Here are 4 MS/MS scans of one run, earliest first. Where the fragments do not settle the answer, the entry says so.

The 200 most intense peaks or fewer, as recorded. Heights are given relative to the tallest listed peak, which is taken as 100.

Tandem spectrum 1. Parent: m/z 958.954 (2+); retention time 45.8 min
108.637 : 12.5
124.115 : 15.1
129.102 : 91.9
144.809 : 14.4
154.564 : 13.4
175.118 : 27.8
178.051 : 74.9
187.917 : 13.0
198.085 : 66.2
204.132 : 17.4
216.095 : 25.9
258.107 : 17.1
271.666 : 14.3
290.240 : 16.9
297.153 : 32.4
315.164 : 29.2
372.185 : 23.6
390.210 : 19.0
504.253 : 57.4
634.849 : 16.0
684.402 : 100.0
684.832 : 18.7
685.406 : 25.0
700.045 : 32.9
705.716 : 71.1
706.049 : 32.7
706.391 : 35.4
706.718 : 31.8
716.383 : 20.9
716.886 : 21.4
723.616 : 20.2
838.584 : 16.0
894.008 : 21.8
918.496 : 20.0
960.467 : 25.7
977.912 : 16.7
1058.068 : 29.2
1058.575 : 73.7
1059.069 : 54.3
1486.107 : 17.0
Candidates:
  [+43.0058]-ATVGEVGNAEQSNINWGK [40%]
  another sequence or form [60%]
Peak annotations: 129.102 is y1-H2O | 198.085 is b2-H2O | 204.132 is y2 | 216.095 is b2 | 297.153 is b3-H2O | 315.164 is b3 | 372.185 is b4 | 390.210 is y3 | 504.253 is y4

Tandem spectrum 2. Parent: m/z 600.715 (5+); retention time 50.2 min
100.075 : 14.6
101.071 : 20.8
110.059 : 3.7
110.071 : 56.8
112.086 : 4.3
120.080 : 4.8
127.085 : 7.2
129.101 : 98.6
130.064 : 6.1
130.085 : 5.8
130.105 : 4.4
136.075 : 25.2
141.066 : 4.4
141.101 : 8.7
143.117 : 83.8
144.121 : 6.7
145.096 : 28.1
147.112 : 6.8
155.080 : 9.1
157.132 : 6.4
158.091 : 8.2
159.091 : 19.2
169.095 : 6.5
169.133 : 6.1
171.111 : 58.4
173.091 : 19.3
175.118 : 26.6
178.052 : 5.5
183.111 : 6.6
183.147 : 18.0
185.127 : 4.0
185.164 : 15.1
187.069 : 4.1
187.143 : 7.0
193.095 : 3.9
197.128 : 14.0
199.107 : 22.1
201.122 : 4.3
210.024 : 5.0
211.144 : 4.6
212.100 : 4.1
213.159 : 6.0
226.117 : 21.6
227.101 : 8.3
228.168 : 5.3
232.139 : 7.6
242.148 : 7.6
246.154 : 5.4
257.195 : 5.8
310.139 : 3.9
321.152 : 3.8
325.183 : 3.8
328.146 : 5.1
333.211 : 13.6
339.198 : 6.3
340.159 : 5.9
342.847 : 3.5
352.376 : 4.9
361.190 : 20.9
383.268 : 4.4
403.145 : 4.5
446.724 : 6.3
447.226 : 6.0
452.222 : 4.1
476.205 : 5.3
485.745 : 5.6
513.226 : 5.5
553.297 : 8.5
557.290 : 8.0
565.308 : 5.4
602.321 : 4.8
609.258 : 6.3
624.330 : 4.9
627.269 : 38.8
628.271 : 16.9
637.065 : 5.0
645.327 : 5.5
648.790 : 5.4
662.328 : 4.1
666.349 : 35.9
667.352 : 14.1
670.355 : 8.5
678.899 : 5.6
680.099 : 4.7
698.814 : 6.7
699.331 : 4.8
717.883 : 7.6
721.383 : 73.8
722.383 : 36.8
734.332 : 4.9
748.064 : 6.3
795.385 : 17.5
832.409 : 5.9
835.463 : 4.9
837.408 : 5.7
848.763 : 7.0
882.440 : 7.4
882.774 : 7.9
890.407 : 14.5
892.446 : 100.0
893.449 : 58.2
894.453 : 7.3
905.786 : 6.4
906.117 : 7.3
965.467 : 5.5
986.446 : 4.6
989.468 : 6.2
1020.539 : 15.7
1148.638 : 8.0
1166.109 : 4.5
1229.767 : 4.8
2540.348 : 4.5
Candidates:
  IGLATADDIRQWSHGEVKKPETINYR picked at isotope +2 [90%]
Peak annotations: 101.071 is imm(Q) | 110.071 is imm(H) | 112.086 is imm(R-NH3) | 136.075 is imm(Y) | 143.117 is a2 | 144.121 is a2 13C | 158.091 is y1-NH3 | 159.091 is imm(W) | 171.111 is b2 | 175.118 is y1 | 242.148 is internal GLA | 310.139 is internal PET-H2O | 321.152 is y2-NH3 | 328.146 is internal PET | 403.145 is internal TADD | 446.724 is y7++ | 447.226 is y7++ 13C | 452.222 is y3 | 553.297 is y14+++ | 565.308 is y4 | 624.330 is b7-H2O | 662.328 is b12-NH3++ | 666.349 is y5 | 667.352 is y5 13C | 795.385 is y6 | 892.446 is y7 | 893.449 is y7 13C | 894.453 is y7 13C2 | 1020.539 is y8 | 1148.638 is y9

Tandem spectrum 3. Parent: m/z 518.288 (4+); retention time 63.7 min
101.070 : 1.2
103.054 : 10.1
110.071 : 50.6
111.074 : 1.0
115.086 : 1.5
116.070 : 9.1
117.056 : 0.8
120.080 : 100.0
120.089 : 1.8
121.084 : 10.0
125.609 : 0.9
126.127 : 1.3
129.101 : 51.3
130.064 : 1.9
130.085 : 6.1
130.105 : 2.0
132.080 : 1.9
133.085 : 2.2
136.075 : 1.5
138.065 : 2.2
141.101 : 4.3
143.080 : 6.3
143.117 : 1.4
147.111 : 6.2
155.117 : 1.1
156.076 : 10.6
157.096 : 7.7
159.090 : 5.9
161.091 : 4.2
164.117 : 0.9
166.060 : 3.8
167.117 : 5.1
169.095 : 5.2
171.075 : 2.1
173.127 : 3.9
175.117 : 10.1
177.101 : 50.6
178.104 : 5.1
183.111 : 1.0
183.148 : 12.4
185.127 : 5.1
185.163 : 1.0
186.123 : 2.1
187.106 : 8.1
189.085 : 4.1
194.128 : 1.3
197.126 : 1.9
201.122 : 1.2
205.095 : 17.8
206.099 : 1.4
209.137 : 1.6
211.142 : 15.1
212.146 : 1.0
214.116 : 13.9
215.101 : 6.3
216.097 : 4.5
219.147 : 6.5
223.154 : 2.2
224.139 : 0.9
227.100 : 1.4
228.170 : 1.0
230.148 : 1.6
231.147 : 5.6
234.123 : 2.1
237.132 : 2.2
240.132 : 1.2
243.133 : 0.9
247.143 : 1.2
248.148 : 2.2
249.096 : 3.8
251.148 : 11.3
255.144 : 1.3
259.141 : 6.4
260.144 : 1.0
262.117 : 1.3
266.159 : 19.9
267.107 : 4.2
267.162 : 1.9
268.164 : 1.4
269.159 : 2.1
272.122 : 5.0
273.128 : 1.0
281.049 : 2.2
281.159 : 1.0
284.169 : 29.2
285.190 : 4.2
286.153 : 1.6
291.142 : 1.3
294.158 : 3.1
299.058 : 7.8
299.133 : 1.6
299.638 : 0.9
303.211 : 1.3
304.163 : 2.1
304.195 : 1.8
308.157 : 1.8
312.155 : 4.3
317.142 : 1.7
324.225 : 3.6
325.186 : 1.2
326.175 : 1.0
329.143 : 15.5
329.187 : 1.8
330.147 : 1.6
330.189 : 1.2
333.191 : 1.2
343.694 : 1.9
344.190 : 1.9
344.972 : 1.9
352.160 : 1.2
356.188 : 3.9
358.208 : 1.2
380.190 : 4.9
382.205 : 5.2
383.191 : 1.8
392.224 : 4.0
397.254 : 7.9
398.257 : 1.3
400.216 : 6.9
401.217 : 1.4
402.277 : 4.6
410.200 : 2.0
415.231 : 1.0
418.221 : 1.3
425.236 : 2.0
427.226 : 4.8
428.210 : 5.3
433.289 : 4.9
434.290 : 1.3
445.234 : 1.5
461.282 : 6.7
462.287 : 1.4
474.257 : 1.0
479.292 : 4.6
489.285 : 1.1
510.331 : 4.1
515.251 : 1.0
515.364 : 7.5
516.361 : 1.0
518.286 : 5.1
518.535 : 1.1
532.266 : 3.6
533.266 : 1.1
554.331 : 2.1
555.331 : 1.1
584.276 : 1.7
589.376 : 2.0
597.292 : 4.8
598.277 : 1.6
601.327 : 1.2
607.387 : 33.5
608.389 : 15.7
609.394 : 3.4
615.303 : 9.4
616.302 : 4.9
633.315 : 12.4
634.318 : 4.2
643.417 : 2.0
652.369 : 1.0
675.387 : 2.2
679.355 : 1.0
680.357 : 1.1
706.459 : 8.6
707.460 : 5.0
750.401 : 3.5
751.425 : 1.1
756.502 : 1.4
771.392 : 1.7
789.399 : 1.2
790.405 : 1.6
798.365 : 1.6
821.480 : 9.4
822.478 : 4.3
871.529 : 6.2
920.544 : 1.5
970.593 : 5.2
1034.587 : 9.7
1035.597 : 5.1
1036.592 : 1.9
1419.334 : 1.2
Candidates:
  STKTNTVGFVGGVDVPLIHK picked at isotope +1 [99%]
Peak annotations: 110.071 is imm(H) | 111.074 is imm(H) 13C | 120.080 is imm(F) | 121.084 is imm(F) 13C | 129.101 is y1-H2O | 130.085 is y1-NH3 | 130.105 is y1-H2O 13C | 147.111 is y1 | 159.090 is b3++ | 161.091 is a2 | 171.075 is b2-H2O | 189.085 is b2 | 214.116 is internal VGG | 266.159 is y2-H2O | 267.162 is y2-H2O 13C | 272.122 is internal GVD | 273.128 is internal GVD 13C | 284.169 is y2 | 299.133 is internal TNT-H2O | 304.163 is internal VGF | 304.195 is y5++ | 308.157 is b6-H2O++ | 312.155 is internal DVP | 317.142 is internal TNT | 324.225 is internal PLI | 329.143 is internal GGVD | 330.147 is internal GGVD 13C | 344.190 is internal KTN | 397.254 is y3 | 398.257 is y3 13C | 400.216 is b4-H2O | 401.217 is b4-H2O 13C | 418.221 is b4 | 425.236 is internal DVPL | 445.234 is internal TKTN | 461.282 is internal PLIH | 462.287 is internal PLIH 13C | 489.285 is y9++ | 510.331 is y4 | 532.266 is b5 | 533.266 is b5 13C | 607.387 is y5 | 608.389 is y5 13C | 609.394 is y5 13C2 | 615.303 is b6-H2O | 616.302 is b6-H2O 13C | 633.315 is b6 | 634.318 is b6 13C | 706.459 is y6 | 707.460 is y6 13C | 771.392 is b8-H2O | 789.399 is b8 | 790.405 is b8 13C | 821.480 is y7 | 822.478 is y7 13C | 920.544 is y8 | 1034.587 is y10 | 1035.597 is y10 13C | 1036.592 is y10 13C2

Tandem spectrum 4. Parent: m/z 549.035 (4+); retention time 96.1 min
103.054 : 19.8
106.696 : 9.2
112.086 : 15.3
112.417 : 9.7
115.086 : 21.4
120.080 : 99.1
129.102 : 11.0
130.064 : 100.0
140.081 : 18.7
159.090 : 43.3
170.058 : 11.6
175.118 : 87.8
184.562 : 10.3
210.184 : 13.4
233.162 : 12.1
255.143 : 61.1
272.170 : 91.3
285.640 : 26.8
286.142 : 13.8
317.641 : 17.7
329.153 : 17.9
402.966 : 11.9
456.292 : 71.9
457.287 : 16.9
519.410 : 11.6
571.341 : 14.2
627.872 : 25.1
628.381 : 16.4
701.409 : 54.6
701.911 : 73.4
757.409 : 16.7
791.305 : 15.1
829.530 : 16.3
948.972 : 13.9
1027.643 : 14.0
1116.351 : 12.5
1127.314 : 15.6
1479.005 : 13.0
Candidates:
  GDRM[+15.9949]WEFLDRTLSLALPR picked at isotope +1 [70%]
  GDRMW[+15.9949]EFLDRTLSLALPR picked at isotope +1 [15%]
The doubt is over which residue is modified.
Peak annotations (best match): 112.086 is imm(R-NH3) | 120.080 is imm(F) | 159.090 is imm(W) | 175.118 is y1 | 255.143 is y2-NH3 | 272.170 is y2 | 329.153 is b3 | 456.292 is y4 | 571.341 is y10++ | 627.872 is y11++ | 701.409 is y12++ | 701.911 is y12++ 13C | 757.409 is y13-NH3++ | 791.305 is b6

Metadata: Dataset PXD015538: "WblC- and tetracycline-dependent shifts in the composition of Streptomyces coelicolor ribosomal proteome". The material is from Streptomyces coelicolor A3(2). YEME cultures treated with 0.25 µg/ml tetracycline for 2 h; 70S ribosomes purified by sucrose gradient, urea denatured, reduced, alkylated, trypsin digested, C18 cleaned; nanoLC C18 100 min gradient, Q Exactive HCD, label-free quantification in MaxQuant. Digestion protease: trypsin. Recorded with HCD fragmentation (instrument: Q Exactive).